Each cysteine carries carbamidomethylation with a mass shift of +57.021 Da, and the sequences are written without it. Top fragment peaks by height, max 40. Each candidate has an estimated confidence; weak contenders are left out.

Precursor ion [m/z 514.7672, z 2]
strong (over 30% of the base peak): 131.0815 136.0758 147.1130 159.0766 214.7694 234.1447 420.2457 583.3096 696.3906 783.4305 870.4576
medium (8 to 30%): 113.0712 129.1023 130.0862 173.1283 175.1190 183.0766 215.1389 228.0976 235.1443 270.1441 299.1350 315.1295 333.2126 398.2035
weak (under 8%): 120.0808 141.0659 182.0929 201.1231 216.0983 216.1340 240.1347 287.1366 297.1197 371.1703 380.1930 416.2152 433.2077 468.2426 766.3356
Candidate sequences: {"GTSSIYSVSK": "99%"}
Chemical formula: C44H73N11O17 | Monoisotopic mass: 1027.5186 Da | Explained intensity: 69% | Stretches of unproven order: G1-T2
Ion assignments: 147.1130 (y1); 234.1447 (y2); 333.2126 (y3); 420.2457 (y4); 583.3096 (y5); 696.3906 (y6); 783.4305 (y7); 870.4576 (y8); 159.0766 (b2); 129.1023 (y1-H2O); 130.0862 (y1-NH3); 216.1340 (y2-H2O); 141.0659 (b2-H2O); 228.0976 (b3-H2O); 315.1295 (b4-H2O); 131.0815 (a2); 173.1283 (internal-SI-CO); 201.1231 (internal-SI); 136.0758 (imm Y)

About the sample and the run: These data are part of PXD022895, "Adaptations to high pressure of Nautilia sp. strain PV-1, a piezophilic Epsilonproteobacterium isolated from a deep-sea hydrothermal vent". The sample analysed here came from Nautilia sp. PV-1. Digested with trypsin. For these measurements the instrument was Q Exactive HF.